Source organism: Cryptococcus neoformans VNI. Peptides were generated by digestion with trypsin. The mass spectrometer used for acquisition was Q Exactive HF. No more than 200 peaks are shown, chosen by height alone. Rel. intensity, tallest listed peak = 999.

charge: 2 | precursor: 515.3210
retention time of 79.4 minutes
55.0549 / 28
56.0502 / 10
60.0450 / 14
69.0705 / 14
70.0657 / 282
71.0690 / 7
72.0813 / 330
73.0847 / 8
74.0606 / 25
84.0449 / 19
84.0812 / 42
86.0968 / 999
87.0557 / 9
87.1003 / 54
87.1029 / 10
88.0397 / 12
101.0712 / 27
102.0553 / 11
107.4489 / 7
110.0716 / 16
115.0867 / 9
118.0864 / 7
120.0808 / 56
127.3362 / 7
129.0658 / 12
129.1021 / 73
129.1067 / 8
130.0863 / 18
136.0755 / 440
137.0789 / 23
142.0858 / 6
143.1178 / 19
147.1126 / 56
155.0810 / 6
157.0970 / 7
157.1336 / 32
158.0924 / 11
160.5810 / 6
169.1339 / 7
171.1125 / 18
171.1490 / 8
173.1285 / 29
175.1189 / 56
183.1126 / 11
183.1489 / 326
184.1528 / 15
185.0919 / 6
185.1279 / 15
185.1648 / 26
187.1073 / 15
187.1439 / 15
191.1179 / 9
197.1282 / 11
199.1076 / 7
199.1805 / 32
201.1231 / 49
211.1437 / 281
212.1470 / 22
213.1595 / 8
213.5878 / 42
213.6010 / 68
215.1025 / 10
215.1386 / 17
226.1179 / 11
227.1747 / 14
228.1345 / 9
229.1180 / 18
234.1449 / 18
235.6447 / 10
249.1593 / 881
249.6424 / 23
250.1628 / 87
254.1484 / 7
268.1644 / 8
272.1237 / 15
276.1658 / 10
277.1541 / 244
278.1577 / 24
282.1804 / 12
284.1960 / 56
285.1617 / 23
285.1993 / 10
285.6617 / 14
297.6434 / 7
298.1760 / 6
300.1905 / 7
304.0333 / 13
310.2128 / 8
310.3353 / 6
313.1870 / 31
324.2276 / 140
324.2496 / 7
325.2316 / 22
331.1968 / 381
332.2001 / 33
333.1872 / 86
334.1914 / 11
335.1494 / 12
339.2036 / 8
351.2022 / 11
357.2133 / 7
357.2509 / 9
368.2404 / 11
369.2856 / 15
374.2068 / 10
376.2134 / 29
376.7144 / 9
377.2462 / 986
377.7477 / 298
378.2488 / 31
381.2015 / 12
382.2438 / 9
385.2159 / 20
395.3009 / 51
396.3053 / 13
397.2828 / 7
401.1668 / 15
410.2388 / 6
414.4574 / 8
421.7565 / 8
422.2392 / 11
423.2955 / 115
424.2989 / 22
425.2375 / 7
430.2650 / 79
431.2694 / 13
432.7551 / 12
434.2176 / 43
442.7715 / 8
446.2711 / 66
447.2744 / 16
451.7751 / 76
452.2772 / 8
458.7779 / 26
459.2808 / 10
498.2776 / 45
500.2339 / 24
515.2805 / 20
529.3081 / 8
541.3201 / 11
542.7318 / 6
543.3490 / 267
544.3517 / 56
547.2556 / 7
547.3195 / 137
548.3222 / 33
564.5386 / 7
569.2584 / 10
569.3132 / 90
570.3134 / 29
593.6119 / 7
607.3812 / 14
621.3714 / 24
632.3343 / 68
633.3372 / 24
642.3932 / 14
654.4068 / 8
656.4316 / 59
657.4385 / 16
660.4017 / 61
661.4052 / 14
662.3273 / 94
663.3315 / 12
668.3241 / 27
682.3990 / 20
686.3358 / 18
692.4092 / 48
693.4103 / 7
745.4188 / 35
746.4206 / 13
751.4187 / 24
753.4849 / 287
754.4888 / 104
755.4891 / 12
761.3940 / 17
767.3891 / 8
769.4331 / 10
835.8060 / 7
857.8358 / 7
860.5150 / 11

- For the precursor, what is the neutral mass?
  1028.627 Da; that is (m/z − 1.00728) times 2.

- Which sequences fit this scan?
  {"LYPILVPSK": "99%"}

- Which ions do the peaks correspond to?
  S immonium 60.0450
P immonium 70.0657
P immonium isotope 71.0690
V immonium 72.0813
V immonium isotope 73.0847
K-NH3 immonium 84.0812
L/I immonium 86.0968
L/I immonium isotope 87.1003
y1-H2O+ 129.1021
y1-NH3+ 130.0863
Y immonium 136.0755
Y immonium isotope 137.0789
y1+ 147.1126
internal-PS-CO 157.0970
internal-VP-CO 169.1339
internal-PI-CO 183.1489
internal-PI-CO isotope 184.1528
internal-PS 185.0919
internal-LV-CO 185.1648
internal-VP 197.1282
internal-IL-CO 199.1805
internal-PI 211.1437
internal-PI isotope 212.1470
internal-LV 213.1595
internal-IL 227.1747
y2+ 234.1449
a2+ 249.1593
a2+ isotope 250.1628
b2+ 277.1541
b2+ isotope 278.1577
internal-LVP 310.2128
y3-H2O+ 313.1870
internal-PIL 324.2276
internal-PIL isotope 325.2316
y3+ 331.1968
y3+ isotope 332.2001
y7-H2O++ 368.2404
b3+ 374.2068
y7++ 377.2462
y7++ isotope 377.7477
y7++ 2nd isotope 378.2488
internal-PILV 423.2955
internal-PILV isotope 424.2989
y4+ 430.2650
y4+ isotope 431.2694
y8++ 458.7779
y8++ isotope 459.2808
y5+ 543.3490
y5+ isotope 544.3517
internal-PILVPS 607.3812
y6+ 656.4316
y6+ isotope 657.4385
y7+ 753.4849
y7+ isotope 754.4888
y7+ 2nd isotope 755.4891
Probable co-eluting peptide: RVNQAISLLTIGTR, charge 3, m/z 514.64; its peaks: y1+ 175.1189, y2+ 276.1658, y3+ 333.1872, y4+ 446.2711, b4+ 498.2776, y5+ 547.3195, b5+ 569.3132, y6+ 660.4017, b6+ 682.3990, b7+ 769.4331, y8+ 860.5150